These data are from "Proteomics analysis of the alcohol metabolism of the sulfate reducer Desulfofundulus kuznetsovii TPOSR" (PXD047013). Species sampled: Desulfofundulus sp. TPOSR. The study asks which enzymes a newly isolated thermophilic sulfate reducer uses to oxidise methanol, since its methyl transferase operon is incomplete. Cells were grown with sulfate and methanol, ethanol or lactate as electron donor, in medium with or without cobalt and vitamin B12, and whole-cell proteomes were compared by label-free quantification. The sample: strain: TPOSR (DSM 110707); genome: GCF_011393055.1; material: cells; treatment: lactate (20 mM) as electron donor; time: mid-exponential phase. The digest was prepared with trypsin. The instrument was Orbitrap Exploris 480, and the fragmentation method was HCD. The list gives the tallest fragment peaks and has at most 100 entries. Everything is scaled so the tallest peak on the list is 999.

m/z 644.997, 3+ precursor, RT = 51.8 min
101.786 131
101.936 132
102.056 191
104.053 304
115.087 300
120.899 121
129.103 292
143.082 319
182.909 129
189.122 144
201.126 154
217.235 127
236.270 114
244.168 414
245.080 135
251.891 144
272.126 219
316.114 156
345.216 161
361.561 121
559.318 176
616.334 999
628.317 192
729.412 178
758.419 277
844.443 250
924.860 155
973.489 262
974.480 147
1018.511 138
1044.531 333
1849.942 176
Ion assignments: y2 +PK = 244.168, y3 +T = 345.216, y5 +VD = 559.318, y6 +G = 616.334, y7 +L = 729.412, y8 +D = 844.443, y9 +E = 973.489, y10 +A = 1044.531, b2 +AA = 143.082, b3 +E = 272.126, b7 = 758.419, y1-H2O = 129.103, a2 = 115.087, int(ED) = 245.080, int(AED) = 316.114, immonium E = 102.056, immonium M = 104.053
Interpretation: AAELLM[Oxidation]LMAEDLGVDTPK
Confidence: fairly confident, 95%
Not ruled out: nothing close
PTMs: oxidation on M6; Elemental formula: C83H141N19O29S2; Explained intensity: 70%; Measured neutral mass: 1931.969 Da